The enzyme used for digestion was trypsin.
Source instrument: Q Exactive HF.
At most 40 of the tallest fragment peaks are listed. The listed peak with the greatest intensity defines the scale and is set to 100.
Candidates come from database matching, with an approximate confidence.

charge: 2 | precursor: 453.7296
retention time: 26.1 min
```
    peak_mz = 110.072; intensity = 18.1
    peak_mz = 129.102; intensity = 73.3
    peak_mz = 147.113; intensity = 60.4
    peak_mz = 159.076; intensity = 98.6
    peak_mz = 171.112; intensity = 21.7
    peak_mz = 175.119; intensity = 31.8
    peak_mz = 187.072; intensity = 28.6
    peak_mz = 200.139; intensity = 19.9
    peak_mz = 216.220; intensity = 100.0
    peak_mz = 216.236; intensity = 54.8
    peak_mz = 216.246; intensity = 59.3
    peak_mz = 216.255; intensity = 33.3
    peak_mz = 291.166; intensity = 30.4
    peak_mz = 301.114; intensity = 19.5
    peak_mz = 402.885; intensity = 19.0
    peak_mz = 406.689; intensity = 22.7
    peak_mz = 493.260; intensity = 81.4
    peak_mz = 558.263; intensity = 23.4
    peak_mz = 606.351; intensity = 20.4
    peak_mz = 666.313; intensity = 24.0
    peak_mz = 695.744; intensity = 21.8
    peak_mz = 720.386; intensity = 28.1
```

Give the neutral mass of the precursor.
(m/z − 1.00728) × 2 = 905.445 Da.

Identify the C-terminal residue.
Lysine, symbol K.

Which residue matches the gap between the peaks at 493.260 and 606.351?
Measured gap 113.091 versus residue mass 113.084: a match to leucine or isoleucine (L/I).

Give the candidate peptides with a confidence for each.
{"DANITTSGK": "very strong, 99%"}

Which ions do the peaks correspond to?
129.102 = y1-H2O+; 147.113 = y1+; 159.076 = a2+; 187.072 = b2+; 291.166 = y3+; 301.114 = b3+; 493.260 = y5+; 606.351 = y6+; 720.386 = y7+

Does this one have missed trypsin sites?
No missed sites.

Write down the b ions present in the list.
b2 and b3.

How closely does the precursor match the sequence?
Theoretical m/z = 453.7300, thus error = -0.9 ppm.

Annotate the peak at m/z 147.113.
m/z 147.113, ion y1+, the last residue (K), charge 1+.